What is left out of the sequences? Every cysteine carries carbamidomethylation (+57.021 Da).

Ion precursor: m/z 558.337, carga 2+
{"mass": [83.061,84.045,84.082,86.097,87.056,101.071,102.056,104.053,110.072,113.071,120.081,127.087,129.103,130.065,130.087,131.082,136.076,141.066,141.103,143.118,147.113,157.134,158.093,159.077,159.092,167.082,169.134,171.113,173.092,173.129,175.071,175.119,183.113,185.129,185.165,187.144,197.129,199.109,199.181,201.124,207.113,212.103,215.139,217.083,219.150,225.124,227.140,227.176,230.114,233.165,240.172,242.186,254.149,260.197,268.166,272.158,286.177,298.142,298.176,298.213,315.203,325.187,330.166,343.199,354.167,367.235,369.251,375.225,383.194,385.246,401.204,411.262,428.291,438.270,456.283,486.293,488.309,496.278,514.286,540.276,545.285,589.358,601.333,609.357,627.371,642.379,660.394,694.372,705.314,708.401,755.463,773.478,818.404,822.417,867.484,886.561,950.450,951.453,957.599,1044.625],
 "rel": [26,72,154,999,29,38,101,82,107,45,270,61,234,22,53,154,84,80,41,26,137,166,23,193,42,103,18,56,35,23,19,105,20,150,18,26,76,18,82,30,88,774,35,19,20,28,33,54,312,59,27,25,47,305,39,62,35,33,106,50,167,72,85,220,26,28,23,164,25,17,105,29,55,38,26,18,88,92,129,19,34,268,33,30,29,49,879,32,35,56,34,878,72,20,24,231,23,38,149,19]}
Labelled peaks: 147.113 is y1+ +K, 260.197 is y2+ +L, 375.225 is y3+ +D, 488.309 is y4+ +L, 589.358 is y5+ +T, 660.394 is y6+ +A, 773.478 is y7+ +L, 886.561 is y8+ +L, 957.599 is y9+ +A, 1044.625 is y10+ +S, 159.077 is b2+ +AS, 230.114 is b3+ +A, 343.199 is b4+ +L, 456.283 is b5+ +L, 129.103 is y1-H2O+, 130.087 is y1-NH3+, 242.186 is y2-H2O+, 286.177 is y5-H2O++, 642.379 is y6-H2O+, 755.463 is y7-H2O+, 141.066 is b2-H2O+, 212.103 is b3-H2O+, 325.187 is b4-H2O+, 438.270 is b5-H2O+, 131.082 is a2+, 315.203 is a4+, 428.291 is a5+, 157.134 is internal AL-CO, 173.092 is internal AT, 185.129 is internal AL, 187.144 is internal TL-CO, 197.129 is internal TL-H2O, 199.181 is internal LL-CO, 215.139 is internal TL, 227.176 is internal LL, 298.213 is internal ALL, 330.166 is internal TLD, 369.251 is internal ALLA, 385.246 is internal SALL, 401.204 is internal ATLD, 84.082 is imm. K-NH3, 86.097 is imm. L/I
Likeliest peptide: ASALLATLDLK (firm)
Modifications: none | Bonds covered: 10 of 10 | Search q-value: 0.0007 | Protein's organism: Enterobacter cloacae

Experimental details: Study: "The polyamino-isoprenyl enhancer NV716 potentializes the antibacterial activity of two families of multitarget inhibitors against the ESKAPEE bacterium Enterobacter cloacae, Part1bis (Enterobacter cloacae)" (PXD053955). organism=Enterobacter cloacae. Recorded for this sample: strain: ATCC 23355; material: cell lysate; extract: streptavidin enrichment of click-labelled proteins. Peptides were produced with trypsin as the protease. Which instrument? Q Exactive Plus. Where isotope peaks gave a fragment's charge, it was converted to its singly charged m/z.